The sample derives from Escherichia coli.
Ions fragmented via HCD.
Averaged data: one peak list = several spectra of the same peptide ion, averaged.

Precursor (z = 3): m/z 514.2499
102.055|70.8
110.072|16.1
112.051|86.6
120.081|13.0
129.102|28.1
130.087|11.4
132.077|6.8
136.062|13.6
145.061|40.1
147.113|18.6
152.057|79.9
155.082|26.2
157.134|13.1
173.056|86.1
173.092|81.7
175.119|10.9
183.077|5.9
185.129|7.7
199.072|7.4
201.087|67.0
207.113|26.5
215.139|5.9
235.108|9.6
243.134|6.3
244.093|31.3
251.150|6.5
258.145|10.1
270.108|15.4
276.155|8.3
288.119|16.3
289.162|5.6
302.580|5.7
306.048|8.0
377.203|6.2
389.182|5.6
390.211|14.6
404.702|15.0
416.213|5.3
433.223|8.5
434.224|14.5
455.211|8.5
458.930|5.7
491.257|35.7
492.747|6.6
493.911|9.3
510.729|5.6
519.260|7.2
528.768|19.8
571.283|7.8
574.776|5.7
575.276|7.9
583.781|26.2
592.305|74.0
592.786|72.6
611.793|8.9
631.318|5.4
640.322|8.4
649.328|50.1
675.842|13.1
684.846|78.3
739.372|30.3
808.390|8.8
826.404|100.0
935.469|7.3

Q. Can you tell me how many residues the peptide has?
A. 13 residues long.

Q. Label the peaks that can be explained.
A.
ion	m/z
y1 +K	147.113
y2 +E	276.155
y3 +T	377.203
y4 +G	434.224
y5 +H	571.283
y8(2+) +QRE	492.747
y10(2+) +EA	592.786
y11(2+) +L	649.328
y11(3+)	433.223
y12(2+) +A	684.846
b1 +[+43.0058]-E	173.056
b2 +A	244.093
y1-H2O	129.102
y1-NH3	130.087
y2-H2O	258.145
y4-H2O	416.213
y9-H2O(2+)	519.260
y10-H2O(2+)	583.781
y11-H2O(2+)	640.322
y12-H2O(2+)	675.842
a1	145.061
int. GTE-H2O	270.108
int. GTE	288.119
Imm-E	102.055
Imm-H	110.072

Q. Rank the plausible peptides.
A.
1. [+43.0058]-EALEAQREHGTEK | secure, 99%